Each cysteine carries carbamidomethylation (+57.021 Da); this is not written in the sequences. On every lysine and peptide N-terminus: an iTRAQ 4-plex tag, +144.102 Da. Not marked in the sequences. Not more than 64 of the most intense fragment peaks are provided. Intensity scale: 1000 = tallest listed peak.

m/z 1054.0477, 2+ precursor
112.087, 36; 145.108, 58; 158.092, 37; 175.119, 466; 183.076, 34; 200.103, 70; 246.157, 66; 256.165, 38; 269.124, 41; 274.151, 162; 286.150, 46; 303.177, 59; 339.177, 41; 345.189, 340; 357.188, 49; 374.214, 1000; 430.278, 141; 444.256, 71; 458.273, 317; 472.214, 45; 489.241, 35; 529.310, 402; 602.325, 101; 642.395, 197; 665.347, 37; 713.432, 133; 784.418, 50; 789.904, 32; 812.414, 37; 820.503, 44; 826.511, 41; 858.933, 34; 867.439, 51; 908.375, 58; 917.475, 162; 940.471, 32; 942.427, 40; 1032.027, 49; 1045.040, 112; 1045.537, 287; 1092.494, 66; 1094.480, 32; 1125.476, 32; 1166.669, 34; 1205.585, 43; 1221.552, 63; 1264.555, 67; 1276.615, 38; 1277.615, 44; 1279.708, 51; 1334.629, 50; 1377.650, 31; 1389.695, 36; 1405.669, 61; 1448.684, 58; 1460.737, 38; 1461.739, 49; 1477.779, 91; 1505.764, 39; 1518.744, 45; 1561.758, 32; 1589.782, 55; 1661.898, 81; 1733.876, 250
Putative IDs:
- EAIALAIAQTNNELDAQR plus a sodium ion in place of a proton (+21.982 Da), site not determined (0.90)
Protein: Tektin-2 (Tekt2, Q922G7); Residues: 241-258
Identified fragments:
- 374.214: y3
- 175.119: y1
- 529.310: b4
- 345.189: b2
- 458.273: b3
- 1045.537: p-NH3(2+)
- 1733.876: b15
- 642.395: b5
- 917.475: y17(2+)
- 274.151: b1
- 430.278: a3
- 713.432: b6
- 1045.040: p-H2O(2+)
- 602.325: y5
- 1477.779: a13
- 200.103: AQ internal
- 1264.555: y11-NH3
- 246.157: a1
- 303.177: y2
- 1448.684: y13-NH3
- 145.108: intact tag
- 357.188: y3-NH3
- 286.150: y2-NH3
- 472.214: y4-NH3
- 826.511: b7
- 1505.764: b13
- 256.165: AIA internal
- 158.092: y1-NH3
- 112.087: immonium R-NH3
- 489.241: y4
- 1561.758: y14-NH3

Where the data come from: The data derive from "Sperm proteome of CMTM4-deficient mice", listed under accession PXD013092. Biological source: Mus musculus. The sample: material: sperm; itraq mix: Cmtm4 knockout and wild type. Enzyme: trypsin. Tandem mass spectra were obtained on Q Exactive.